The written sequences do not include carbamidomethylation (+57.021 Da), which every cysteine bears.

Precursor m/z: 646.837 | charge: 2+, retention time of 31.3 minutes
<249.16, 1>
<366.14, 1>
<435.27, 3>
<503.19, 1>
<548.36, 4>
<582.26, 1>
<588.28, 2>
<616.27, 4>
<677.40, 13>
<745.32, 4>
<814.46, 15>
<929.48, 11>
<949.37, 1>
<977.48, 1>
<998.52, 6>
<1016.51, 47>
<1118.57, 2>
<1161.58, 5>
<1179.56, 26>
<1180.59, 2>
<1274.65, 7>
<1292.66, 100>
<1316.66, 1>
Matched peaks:
y3: 435.27
y4: 548.36
y5: 677.40
y6: 814.46
y7: 929.48
y8: 1016.51
b5: 616.27
b6: 745.32
b9: 1118.57
y8-18: 998.52
y9-18: 1161.58
a2: 249.16
a5: 588.28
parent: 1292.66
internal-YSDH: 503.19
Best hit: LYSDHEIFLR (confidence 99%)
Monoisotopic mass: 1291.6561 Da
Intensity explained: 84%
Cleavages seen: 7 of 9
Precursor neutral mass: 1291.659 Da

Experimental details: Taxonomy: Flavobacterium johnsoniae. Proteolysis: trypsin. The experiment used timsTOF Pro as its mass spectrometer.